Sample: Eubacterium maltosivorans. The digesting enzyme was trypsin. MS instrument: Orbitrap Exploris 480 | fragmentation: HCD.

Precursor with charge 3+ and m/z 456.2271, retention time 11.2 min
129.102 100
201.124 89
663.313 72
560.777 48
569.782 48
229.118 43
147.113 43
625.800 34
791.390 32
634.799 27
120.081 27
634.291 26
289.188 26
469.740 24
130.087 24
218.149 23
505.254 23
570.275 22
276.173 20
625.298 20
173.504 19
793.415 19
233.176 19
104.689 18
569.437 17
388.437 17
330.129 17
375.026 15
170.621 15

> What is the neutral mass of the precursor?
Taking the proton mass 1.00728 off the m/z and then multiplying by 3 gives 1365.659 Da.

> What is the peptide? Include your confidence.
VEEAFKDQMAAK - 99%

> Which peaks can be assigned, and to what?
120.081 (immonium F); 129.102 (y1-H2O+); 130.087 (y1-NH3+); 147.113 (y1+); 201.124 (a2+); 218.149 (y2+); 229.118 (b2+); 289.188 (y3+); 330.129 (int EEA); 469.740 (y8++); 505.254 (y9++); 560.777 (y10-H2O++); 569.782 (y10++); 625.298 (y11-H2O++); 663.313 (y6+)

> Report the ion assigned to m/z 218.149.
The ion y2+ gives the peak at m/z 218.149; it corresponds to the last 2 residues (AK), charge 1+.

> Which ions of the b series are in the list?
b2.